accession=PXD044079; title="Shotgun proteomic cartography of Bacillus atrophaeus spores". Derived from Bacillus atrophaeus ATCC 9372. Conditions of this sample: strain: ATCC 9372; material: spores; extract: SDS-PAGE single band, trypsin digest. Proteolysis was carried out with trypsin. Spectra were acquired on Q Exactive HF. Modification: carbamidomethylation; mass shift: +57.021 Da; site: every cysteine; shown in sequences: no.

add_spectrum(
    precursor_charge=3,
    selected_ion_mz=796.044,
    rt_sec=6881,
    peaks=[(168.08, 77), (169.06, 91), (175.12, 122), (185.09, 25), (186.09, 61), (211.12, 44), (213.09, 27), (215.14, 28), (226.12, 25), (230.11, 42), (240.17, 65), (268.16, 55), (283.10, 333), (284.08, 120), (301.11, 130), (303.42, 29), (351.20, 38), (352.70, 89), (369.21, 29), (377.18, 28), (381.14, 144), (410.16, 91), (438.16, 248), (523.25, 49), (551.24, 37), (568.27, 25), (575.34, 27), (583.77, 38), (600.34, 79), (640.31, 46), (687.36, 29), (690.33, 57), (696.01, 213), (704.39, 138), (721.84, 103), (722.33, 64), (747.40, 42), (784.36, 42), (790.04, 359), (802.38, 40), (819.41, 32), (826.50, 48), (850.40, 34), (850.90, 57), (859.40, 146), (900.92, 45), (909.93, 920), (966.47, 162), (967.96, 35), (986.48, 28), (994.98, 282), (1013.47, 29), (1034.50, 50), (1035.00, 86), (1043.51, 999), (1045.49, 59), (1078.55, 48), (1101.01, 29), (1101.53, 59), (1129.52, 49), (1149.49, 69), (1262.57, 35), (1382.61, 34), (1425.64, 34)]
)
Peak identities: 168.08 -> b2-18 | 169.06 -> b2-17 | 175.12 -> y1 | 185.09 -> internal DP-28 | 186.09 -> b2 | 213.09 -> internal DP | 215.14 -> internal IT | 230.11 -> internal TQ | 268.16 -> internal PGI | 283.10 -> b3-18 | 284.08 -> b3-17 | 301.11 -> b3 | 352.70 -> y5(2+) | 369.21 -> internal PGIT | 377.18 -> internal TQF | 381.14 -> b4-17 | 438.16 -> b5-17 | 551.24 -> b6-17 | 568.27 -> b6 | 575.34 -> y4 | 583.77 -> y9(2+) | 640.31 -> y10(2+) | 687.36 -> y5-17 | 696.01 -> y17(3+) | 704.39 -> y5 | 721.84 -> y11(2+) | 790.04 -> prec-18(3+) | 802.38 -> y6-17 | 819.41 -> y6 | 850.40 -> y13-18(2+) | 850.90 -> y13-18(2+) iso1 | 859.40 -> y13(2+) | 900.92 -> y14-18(2+) | 909.93 -> y14(2+) | 966.47 -> y15(2+) | 986.48 -> y16-17(2+) | 994.98 -> y16(2+) | 1034.50 -> y17-18(2+) | 1035.00 -> y17-17(2+) | 1043.51 -> y17(2+) | 1101.01 -> y18(2+) | 1129.52 -> y19(2+) | 1149.49 -> y9-17 | 1425.64 -> y11-17
Peptide: QGDPGITQFYLSMEDELMRR
Chance of being right: 0.99
Molecular formula: C102H160N28O34S2
Explained intensity: 86%
Backbone bonds with an ion: 14 of 19
Protein: Protein translocase subunit SecA (secA, A0ABM5M1H7)
Residues: 529-548
Taxon: Bacillus atrophaeus
Precursor neutral mass: 2385.110 Da